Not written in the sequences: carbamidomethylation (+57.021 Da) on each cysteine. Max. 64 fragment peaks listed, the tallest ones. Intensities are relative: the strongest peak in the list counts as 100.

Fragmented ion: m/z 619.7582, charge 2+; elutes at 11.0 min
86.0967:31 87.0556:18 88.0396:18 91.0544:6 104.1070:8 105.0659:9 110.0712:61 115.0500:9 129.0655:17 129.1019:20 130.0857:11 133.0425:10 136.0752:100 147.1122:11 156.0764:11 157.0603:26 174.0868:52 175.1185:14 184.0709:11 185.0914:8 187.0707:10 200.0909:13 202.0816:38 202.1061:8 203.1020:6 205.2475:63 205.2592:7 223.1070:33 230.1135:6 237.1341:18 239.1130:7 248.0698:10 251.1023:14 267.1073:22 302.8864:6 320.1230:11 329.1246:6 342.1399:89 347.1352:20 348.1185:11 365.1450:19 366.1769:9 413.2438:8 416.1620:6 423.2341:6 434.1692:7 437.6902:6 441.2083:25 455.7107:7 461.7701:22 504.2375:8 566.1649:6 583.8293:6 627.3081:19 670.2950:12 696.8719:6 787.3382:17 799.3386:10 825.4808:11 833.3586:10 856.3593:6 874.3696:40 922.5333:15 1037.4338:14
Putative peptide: NSYSCSVVHEG
Chance of being right: 0.99
Close rivals: -
PTMs: only the fixed ones
Elemental formula: C50H75N15O20S
Error: -1.2 ppm
Explained intensity: 61%
Cleavages seen: 6 of 10
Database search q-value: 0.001
Specificity: one end was not made by the enzyme
Residues the ladder does not order: N1-S2, S6-V7, H9-G11
Matched peaks:
| m/z | ion |
|---|---|
| 342.1399 | y(3) |
| 441.2083 | y(4) |
| 627.3081 | y(6) |
| 787.3382 | y(7) |
| 874.3696 | y(8) |
| 437.6902 | y(8)^2 |
| 1037.4338 | y(9) |
| 202.0816 | b(2) |
| 365.1450 | b(3) |
| 187.0707 | y(2)-H2O |
| 856.3593 | y(8)-H2O |
| 184.0709 | b(2)-H2O |
| 347.1352 | b(3)-H2O |
| 348.1185 | b(3)-NH3 |
| 434.1692 | b(4)-H2O |
| 87.0556 | a(1) |
| 174.0868 | a(2) |
| 223.1070 | internal SY-CO |
| 237.1341 | internal VH |
| 239.1130 | internal HE-CO |
| 248.0698 | internal SC |
| 251.1023 | internal SY |
| 267.1073 | internal HE |
| 366.1769 | internal VHE |
| 423.2341 | internal SVVH |
| 110.0712 | Imm-H |
| 133.0425 | Imm-C(cam) |
| 136.0752 | Imm-Y |

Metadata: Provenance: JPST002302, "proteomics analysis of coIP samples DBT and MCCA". Source species: Mus musculus. Sample conditions: treatment: anti-MCCA antibody pull-down. The proteins had been digested by trypsin. These are HCD spectra acquired on Q Exactive.